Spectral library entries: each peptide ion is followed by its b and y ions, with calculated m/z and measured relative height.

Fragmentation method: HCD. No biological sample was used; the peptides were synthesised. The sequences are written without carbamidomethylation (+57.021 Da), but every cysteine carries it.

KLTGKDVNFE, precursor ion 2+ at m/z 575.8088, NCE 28
148.060 31 y1
242.186 44 b2
295.129 100 y2
343.234 21 b3
371.727 2 b7++
400.255 6 b4
409.172 10 y3
428.748 12 b8++
502.282 69 b9++
508.240 4 y4
528.350 13 b5
623.267 2 y5
643.377 10 b6
742.446 23 b7
751.362 4 y6
808.384 17 y7
856.489 40 b8
909.431 92 y8
1003.557 8 b9
1022.515 44 y9

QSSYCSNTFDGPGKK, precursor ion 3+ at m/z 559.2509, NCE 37
147.113 14 y1
215.145 6 y4++
216.098 14 b2
243.655 10 y5++
275.208 9 y2
303.130 8 b3
332.229 9 y3
374.703 2 y7++
425.227 4 y8++
429.282 27 y4
466.193 7 b4
482.248 2 y9++
486.303 100 y5
525.764 7 y10++
601.330 68 y6
605.780 17 y11++
626.224 3 b5
687.311 5 y12++
713.256 2 b6
730.827 1 y13++
748.399 54 y7
774.343 2 y14++
849.446 31 y8
963.489 16 y9
1050.521 22 y10
1210.552 8 y11

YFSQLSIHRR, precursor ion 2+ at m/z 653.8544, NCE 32
175.119 100 y1
311.139 43 b2
331.220 5 y2
334.701 3 y5++
391.243 6 y6++
398.171 10 b3
455.272 10 y7++
468.279 10 y3
498.789 41 y8++
526.230 10 b4
566.799 5 b9++
572.323 26 y9++
581.363 5 y4
668.395 13 y5
781.479 8 y6
839.430 3 b7
909.538 6 y7
976.489 7 b8
996.570 18 y8
1132.590 31 b9
1143.638 3 y9

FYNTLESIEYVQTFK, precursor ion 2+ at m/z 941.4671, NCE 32
147.113 15 y1
294.181 20 y2
311.139 62 b2
395.229 44 y3
425.182 27 b3
523.287 60 y4
526.230 19 b4
622.356 38 y5
639.314 6 b5
768.356 7 b6
785.419 46 y6
786.401 4 y13++
914.462 66 y7
1027.546 33 y8
1114.578 83 y9
1243.620 100 y10
1356.705 41 y11
1457.752 18 y12
1571.795 16 y13
1734.859 3 y14

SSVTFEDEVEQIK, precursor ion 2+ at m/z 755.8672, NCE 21
147.113 34 y1
175.071 12 b2
260.197 18 y2
274.140 24 b3
375.187 57 b4
388.255 21 y3
517.298 38 y4
522.256 13 b5
568.777 8 y9++
616.366 18 y5
619.301 38 y10++
651.298 13 b6
668.835 43 y11++
712.351 3 y12++
745.409 15 y6
766.325 7 b7
860.436 59 y7
895.368 7 b8
989.479 97 y8
994.436 10 b9
1123.479 7 b10
1136.547 94 y9
1237.595 100 y10
1251.538 8 b11
1336.663 7 y11
1364.622 14 b12